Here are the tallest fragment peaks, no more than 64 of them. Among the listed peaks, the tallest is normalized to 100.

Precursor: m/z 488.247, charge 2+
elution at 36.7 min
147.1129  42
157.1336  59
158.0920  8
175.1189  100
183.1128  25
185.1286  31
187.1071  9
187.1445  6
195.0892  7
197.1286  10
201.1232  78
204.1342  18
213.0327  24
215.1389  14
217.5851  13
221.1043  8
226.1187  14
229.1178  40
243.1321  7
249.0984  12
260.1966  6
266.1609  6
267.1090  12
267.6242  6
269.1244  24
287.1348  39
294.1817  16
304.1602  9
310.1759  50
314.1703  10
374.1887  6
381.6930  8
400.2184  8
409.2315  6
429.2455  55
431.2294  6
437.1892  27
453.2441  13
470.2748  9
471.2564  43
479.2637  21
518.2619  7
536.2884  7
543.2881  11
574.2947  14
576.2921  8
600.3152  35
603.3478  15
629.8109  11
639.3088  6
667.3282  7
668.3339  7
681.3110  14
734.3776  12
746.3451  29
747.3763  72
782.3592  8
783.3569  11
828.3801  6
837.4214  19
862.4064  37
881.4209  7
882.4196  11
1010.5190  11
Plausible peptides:
  LDFGNPQGK [99%]
Mods: none | Formula: C43H66N12O14 | Calculated monoisotopic mass: 974.4821 Da | Share of listed intensity explained: 33% | Cleavages seen: 7 of 8 | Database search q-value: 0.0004 | Precursor neutral mass: 974.479 Da | Order not fixed by the main ion series: P6-Q7
Annotation:
147.1129  y(1)
187.1071  y(2)-NH3
201.1232  a(2)
204.1342  y(2)
229.1178  b(2)
269.1244  internal GNP
374.1887  y(7)++
429.2455  y(4)
543.2881  y(5)
600.3152  y(6)
747.3763  y(7)
862.4064  y(8)
Likely co-fragmented peptide: ALEHKVDLEDYK [z=3] - b(2) 185.1286, y(2) 310.1759, b(3) 314.1703, y(5) 667.3282, y(6) 782.3592, y(7) 881.4209

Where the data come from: The sample was obtained from Bos taurus. Recorded for this sample: material: testes parenchyma. The protein sample was treated with trypsin for digestion. The spectra come from Q Exactive, and fragmentation was by HCD.